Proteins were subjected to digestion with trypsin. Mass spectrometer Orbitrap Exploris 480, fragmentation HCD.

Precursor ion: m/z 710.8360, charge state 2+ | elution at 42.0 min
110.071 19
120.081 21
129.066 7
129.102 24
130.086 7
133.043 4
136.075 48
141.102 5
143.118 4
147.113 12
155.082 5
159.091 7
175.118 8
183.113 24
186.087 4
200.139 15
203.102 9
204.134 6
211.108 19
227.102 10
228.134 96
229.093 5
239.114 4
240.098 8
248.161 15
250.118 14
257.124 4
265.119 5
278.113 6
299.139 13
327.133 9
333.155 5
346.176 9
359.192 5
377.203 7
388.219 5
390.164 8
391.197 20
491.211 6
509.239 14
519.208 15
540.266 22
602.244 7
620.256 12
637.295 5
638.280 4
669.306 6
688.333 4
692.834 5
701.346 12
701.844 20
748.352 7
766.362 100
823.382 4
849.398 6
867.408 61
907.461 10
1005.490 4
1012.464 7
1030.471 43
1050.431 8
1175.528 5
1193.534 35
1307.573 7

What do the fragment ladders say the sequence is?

The precursor at m/z 710.8360 with charge 2+ has a neutral mass of 1419.657 Da.

Reading the y ions from the C-terminus, with water plus a proton (19.018) as the start:
y1 147.113: +128.095 = K
y2 248.161: +101.048 = T
y3 377.203: +129.042 = E
y4 540.266: +163.063 = Y
y5 669.306: +129.040 = E
y6 766.362: +97.056 = P
y7 867.408: +101.046 = T
y8 1030.471: +163.063 = Y
y9 1193.534: +163.063 = Y
y10 1307.573: +114.039 = N
The last y ion falls 113.09 short of MH+, which corresponds to L/I

The b ladder begins at 1.007 (a proton) and is read from the N-terminus:
b2 228.134: +227.127 = a mass that would fit A + R, or L/I + N, or Q + V
b3 391.197: +163.063 = Y

The peptide comes out as LNYYTPEYETK, calculated mass 1419.656 Da. Telling L from I takes more than these masses.

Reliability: high
Assigned peaks: 766.362 -> y6+ | 228.134 -> b2+ | 867.408 -> y7+ | 136.075 -> imm Y | 1030.471 -> y8+ | 1193.534 -> y9+ | 129.102 -> y1-H2O+ | 540.266 -> y4+ | 391.197 -> b3+ | 211.108 -> b2-NH3+ | 519.208 -> internal PEYE | 200.139 -> a2+ | 248.161 -> y2+ | 250.118 -> internal NY-CO | 299.139 -> internal YY-CO | 147.113 -> y1+ | 620.256 -> internal PEYET | 227.102 -> internal PE | 327.133 -> internal YY | 390.164 -> internal PEY | 130.086 -> y1-NH3+ | 1012.464 -> y8-H2O+ | 748.352 -> y6-H2O+ | 377.203 -> y3+ | 1307.573 -> y10+ | 491.211 -> internal YTPE | 278.113 -> internal NY | 669.306 -> y5+ | 849.398 -> y7-H2O+ | 359.192 -> y3-H2O+ | 1175.528 -> y9-H2O+ | 637.295 -> b5-H2O+ | 265.119 -> internal YT | 638.280 -> b5-NH3+